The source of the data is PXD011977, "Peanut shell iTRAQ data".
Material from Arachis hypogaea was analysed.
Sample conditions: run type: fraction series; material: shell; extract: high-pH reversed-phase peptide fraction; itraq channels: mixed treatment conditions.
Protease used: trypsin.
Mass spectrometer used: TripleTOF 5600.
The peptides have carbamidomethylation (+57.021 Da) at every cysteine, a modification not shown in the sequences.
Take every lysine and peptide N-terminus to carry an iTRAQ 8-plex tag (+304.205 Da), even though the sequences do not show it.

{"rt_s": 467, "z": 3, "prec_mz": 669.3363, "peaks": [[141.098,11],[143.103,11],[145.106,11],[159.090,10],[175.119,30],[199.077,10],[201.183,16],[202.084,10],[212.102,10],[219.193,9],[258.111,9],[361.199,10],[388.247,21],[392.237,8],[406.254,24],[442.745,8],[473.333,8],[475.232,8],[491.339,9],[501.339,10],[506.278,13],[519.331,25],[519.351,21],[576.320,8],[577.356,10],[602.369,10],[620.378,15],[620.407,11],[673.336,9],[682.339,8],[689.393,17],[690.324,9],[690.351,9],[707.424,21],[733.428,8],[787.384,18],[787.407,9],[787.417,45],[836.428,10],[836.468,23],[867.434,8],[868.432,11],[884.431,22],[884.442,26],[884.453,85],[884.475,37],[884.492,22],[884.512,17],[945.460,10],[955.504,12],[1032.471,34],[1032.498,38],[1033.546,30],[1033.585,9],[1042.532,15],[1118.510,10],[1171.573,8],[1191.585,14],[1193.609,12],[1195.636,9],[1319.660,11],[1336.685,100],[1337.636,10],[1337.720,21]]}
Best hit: TITSEQSAPPNSNSIR
Probability: 0.99
PTMs: only the fixed ones; Theoretical neutral mass: 2005.0383 Da; Backbone bonds with an ion: 11 of 15; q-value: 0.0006; From protein: Peroxidase (Ahy_A04g020871, A0A445DIR8); Taxon: Arachis hypogaea; Residues whose order the peaks leave open: T3-S4, S12-I15
Explained peaks: 175.119 y1, 406.254 b1, 501.339 b2-H2O, 519.351 b2, 576.320 y5, 673.336 y6-NH3, 690.351 y6, 707.424 b4, 787.407 y7, 836.468 b5, 867.434 y8-NH3, 884.453 y8, 955.504 y9, 1033.546 b7-H2O, 1042.532 y10